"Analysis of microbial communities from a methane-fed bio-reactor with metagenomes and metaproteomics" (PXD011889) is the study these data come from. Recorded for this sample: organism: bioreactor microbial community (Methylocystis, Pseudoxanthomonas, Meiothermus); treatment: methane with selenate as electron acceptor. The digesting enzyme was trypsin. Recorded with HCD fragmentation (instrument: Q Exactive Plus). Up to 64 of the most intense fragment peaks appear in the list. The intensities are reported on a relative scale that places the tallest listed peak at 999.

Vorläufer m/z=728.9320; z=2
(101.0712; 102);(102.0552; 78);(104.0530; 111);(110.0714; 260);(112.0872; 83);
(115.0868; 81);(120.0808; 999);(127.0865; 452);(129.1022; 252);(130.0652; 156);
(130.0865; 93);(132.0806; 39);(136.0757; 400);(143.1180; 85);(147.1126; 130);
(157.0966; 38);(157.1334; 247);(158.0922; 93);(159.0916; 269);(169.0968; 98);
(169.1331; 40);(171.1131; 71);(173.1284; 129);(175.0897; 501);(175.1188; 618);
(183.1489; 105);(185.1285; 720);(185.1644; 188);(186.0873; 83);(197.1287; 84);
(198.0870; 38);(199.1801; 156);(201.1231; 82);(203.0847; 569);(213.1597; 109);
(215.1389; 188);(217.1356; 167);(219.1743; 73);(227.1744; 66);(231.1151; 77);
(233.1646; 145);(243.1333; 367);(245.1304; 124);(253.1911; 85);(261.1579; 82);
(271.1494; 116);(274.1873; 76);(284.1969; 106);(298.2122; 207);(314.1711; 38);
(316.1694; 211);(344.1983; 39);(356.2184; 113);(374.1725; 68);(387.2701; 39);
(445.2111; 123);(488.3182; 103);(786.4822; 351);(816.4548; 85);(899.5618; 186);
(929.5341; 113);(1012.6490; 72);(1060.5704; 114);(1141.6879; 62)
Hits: {"AMLELIGQTLLVR": "almost certain"}
Mods: none; Chemical formula: C65H117N17O18S; Backbone bonds with an ion: 8 of 12; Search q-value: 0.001; Observed mass: 1455.849 Da; Order taken from the database: A1-M2, G7-L10
Fragment matches:
101.0712: immonium Q
102.0552: immonium E
104.0530: immonium M
112.0872: immonium R-NH3
158.0922: y(1)-NH3
175.0897: a(2)
175.1188: y(1)
203.0847: b(2)
274.1873: y(2)
284.1969: internal LIG
316.1694: b(3)
356.2184: internal LEL
374.1725: internal MLE
387.2701: y(3)
445.2111: b(4)
786.4822: y(7)
899.5618: y(8)
1012.6490: y(9)
1141.6879: y(10)